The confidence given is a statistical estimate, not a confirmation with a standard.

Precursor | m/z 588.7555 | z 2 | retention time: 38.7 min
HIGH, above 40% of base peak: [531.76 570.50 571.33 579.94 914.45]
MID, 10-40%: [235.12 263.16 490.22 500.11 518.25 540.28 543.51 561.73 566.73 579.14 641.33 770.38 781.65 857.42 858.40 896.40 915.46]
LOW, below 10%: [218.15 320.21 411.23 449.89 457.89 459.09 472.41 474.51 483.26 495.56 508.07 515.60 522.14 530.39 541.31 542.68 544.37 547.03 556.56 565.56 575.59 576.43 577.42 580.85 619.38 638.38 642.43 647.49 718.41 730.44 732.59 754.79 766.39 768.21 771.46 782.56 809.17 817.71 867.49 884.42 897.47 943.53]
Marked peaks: 235.12 is a2, 263.16 is b2, 320.21 is b3, 411.23 is y3, 457.89 is y8(2+), 518.25 is b5-18, 540.28 is y4, 541.31 is y4 13C, 579.94 is precursor-18(2+), 641.33 is y5, 642.43 is y5 13C, 766.39 is b7, 770.38 is y6, 771.46 is y6 13C, 857.42 is y7, 858.40 is y7 13C, 867.49 is b8, 896.40 is y8-18, 914.45 is y8, 915.46 is y8 13C
Sequences that fit:
* N[Deamidated]FGSETETYK, probability 85%
* another sequence or form, probability 15%
Mods: deamidation on N1; Elemental formula: C51H73N11O21; Calculated monoisotopic mass: 1175.4982 Da; Source protein: Ferrous iron transport protein B (feoB2, Q180B7); Position in protein: 167-176; Observed mass: 1175.496 Da

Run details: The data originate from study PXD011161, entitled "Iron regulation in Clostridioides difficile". The sample was obtained from Clostridioides difficile 050-P50-2011. Cleavage enzyme: trypsin. The mass spectrometer used was LTQ Orbitrap Elite, with CID as the fragmentation method. Fragment tolerance: 0.5 m/z.